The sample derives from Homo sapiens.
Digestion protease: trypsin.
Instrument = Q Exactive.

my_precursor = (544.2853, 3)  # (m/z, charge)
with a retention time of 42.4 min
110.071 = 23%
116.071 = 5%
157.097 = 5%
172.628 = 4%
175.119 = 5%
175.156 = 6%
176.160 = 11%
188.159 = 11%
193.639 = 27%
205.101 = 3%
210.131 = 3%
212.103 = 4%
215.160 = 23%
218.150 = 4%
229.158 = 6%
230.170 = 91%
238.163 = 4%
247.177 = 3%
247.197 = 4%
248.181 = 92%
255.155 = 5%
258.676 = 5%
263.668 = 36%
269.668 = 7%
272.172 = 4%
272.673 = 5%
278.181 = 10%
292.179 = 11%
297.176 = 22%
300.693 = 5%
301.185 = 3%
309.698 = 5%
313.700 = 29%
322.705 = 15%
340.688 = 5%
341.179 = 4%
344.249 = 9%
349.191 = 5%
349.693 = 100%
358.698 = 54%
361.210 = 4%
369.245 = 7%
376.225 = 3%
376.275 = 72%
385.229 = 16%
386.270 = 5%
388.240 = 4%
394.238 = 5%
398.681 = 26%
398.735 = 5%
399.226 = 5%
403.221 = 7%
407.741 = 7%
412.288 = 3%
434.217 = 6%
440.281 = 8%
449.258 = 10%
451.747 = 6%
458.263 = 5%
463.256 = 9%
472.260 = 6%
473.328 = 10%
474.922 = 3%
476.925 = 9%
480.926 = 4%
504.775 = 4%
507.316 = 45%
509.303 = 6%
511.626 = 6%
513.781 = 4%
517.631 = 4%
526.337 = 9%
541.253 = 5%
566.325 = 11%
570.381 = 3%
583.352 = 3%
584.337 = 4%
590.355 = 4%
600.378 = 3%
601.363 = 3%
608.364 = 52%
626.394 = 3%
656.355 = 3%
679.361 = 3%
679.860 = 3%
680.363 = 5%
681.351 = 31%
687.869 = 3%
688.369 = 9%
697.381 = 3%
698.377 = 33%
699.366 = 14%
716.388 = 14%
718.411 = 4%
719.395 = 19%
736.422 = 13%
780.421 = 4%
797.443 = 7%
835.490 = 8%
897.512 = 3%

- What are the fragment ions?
  y1 (376.275) | y2 (507.316) | y3 (608.364) | y4 (736.422) | y5 (835.490) | b1 (386.270) | b1^2+ (193.639) | b2^2+ (229.158) | b5^2+ (398.681) | y3-H2O (590.355) | y4-H2O (718.411) | y4-NH3 (719.395) | b2-NH3 (440.281) | b3-H3PO4^2+ (263.668) | b4-H3PO4 (583.352) | b4-H3PO4^2+ (292.179) | b5-H3PO4 (698.377) | b5-H3PO4^2+ (349.693) | b6-H3PO4 (797.443) | b6-H3PO4^2+ (399.226) | b7-H3PO4^2+ (463.256) | b8-H3PO4^2+ (513.781) | precursor-H3PO4^3+ (511.626) | tag ion (230.170)

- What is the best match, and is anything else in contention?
  [+229.1629]-RAS[+79.9663]GDVQTMK[+229.1629]
Reliability: secure, 99%